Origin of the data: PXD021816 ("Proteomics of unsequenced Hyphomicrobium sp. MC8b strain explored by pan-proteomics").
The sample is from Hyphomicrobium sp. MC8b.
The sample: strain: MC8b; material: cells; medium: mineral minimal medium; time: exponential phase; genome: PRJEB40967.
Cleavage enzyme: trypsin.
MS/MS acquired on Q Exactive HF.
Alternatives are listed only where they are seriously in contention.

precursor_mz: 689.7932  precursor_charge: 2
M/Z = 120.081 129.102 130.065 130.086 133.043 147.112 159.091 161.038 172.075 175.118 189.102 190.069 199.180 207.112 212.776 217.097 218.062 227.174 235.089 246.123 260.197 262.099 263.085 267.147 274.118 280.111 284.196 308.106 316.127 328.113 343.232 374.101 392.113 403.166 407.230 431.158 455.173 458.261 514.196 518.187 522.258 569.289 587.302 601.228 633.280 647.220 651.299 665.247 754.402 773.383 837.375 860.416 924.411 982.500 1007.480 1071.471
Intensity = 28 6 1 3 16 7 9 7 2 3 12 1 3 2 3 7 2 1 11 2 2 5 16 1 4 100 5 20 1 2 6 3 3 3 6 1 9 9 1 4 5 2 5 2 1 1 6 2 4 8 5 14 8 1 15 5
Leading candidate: C(+57.02)FFSWEDM(+15.99)IK, 0.99
Mods: carbamidomethylation on C1 and oxidation on M8 | Formula: C63H87N13O18S2 | Theoretical neutral mass: 1377.5733 Da | Matched intensity: 75% | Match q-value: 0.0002 | Neutral mass: 1377.572 Da | Residues whose order the peaks leave open: C1-F2
Fragment assignments:
120.081 → F immonium
129.102 → y1-H2O
130.086 → y1-NH3
133.043 → a1
147.112 → y1
159.091 → W immonium
246.123 → SW-CO internal
260.197 → y2
274.118 → SW internal
280.111 → a2
308.106 → b2
316.127 → WE internal
343.232 → y3-CH4SO
374.101 → EDM(+15.99)-H2O internal
392.113 → EDM(+15.99) internal
407.230 → y3
431.158 → WED internal
455.173 → b3
458.261 → y4-CH4SO
518.187 → SWED internal
522.258 → y4
587.302 → y5-CH4SO
651.299 → y5
773.383 → y6-CH4SO
837.375 → y6
860.416 → y7-CH4SO
924.411 → y7
1007.480 → y8-CH4SO
1071.471 → y8